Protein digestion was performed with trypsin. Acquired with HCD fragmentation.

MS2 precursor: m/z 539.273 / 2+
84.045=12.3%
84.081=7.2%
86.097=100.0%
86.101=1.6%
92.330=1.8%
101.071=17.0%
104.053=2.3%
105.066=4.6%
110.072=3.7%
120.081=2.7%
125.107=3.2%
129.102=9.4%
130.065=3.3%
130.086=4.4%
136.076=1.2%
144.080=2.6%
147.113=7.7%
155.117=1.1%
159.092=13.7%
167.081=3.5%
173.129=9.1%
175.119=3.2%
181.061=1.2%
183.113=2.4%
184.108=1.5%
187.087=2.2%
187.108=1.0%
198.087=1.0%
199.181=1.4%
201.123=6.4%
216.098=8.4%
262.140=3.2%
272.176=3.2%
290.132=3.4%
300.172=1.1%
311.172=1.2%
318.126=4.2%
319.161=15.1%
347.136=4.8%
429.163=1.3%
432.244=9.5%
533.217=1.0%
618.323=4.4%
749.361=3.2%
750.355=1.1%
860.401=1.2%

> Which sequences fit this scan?
LSQMWIGDK - 0.99

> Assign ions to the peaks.
  147.113 y1
  262.140 y2
  319.161 y3
  432.244 y4
  618.323 y5
  749.361 y6
  201.123 b2
  129.102 y1-H2O
  130.086 y1-NH3
  860.401 y7-NH3
  183.113 b2-H2O
  311.172 b3-H2O
  173.129 a2
  198.087 internal SQ-H2O
  216.098 internal SQ
  272.176 internal WI-CO
  290.132 internal MW-CO
  300.172 internal WI
  318.126 internal MW
  347.136 internal SQM
  533.217 internal SQMW
  84.045 imm. Q-NH3
  84.081 imm. K-NH3
  86.097 imm. L/I
  101.071 imm. Q
  104.053 imm. M
  159.092 imm. W

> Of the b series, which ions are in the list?
b2.